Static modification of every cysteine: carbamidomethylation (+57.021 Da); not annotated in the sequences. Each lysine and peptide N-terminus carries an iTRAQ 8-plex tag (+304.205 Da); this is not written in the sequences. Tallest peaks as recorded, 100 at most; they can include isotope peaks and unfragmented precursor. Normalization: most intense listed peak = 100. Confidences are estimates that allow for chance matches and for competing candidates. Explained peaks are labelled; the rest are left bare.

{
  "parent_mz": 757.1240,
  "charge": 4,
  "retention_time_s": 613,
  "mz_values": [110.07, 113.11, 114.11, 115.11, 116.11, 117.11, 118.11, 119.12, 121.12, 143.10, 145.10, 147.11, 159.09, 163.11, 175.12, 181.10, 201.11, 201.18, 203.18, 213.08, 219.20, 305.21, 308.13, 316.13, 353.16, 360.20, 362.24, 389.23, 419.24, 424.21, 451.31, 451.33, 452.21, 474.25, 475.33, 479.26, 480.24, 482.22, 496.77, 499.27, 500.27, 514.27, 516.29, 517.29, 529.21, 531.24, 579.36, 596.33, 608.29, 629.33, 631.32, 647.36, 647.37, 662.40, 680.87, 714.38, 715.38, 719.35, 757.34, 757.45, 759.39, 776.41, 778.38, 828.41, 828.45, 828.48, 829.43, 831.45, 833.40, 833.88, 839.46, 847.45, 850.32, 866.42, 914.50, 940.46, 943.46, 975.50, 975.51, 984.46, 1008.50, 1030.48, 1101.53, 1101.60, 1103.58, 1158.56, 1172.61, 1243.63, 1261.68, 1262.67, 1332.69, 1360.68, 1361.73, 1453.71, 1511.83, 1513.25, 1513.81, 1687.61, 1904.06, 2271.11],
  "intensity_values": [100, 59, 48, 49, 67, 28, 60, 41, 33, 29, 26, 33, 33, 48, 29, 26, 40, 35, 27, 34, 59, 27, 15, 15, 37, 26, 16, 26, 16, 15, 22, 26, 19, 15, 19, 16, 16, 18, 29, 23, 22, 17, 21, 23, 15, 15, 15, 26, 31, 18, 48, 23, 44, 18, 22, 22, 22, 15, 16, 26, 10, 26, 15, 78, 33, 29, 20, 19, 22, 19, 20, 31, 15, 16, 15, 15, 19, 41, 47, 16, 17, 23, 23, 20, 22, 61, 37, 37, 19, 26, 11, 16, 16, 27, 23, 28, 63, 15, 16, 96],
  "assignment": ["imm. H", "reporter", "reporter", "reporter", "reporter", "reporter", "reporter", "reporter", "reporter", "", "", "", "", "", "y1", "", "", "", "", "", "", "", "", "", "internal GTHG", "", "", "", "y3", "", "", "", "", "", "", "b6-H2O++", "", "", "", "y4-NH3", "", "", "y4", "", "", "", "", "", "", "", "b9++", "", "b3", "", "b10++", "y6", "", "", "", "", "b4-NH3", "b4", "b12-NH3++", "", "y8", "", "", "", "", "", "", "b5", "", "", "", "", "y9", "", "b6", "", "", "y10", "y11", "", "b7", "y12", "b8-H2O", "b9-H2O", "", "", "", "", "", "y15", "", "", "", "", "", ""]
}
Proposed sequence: RADEAQQSAVPN(+0.98)GTHGASN(+0.98)GGPTPPFR
Probability correct: 0.70
Could also be: RADEAQQSAVPNGTHGASN(+0.98)GGPTPPFR isolated at M+1 (0.20)
A deamidated peptide is hard to tell from a heavier isotope of the unmodified one.
Protein: RRM domain-containing protein (Ahy_A07g032584, A0A445C776); Species: Arachis hypogaea; Neutral mass: 3024.467 Da

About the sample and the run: The sample originates from Arachis hypogaea. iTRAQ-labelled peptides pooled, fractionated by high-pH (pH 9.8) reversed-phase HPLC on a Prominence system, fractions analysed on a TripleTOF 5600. Digested with trypsin. Mass spectrometer: TripleTOF 5600.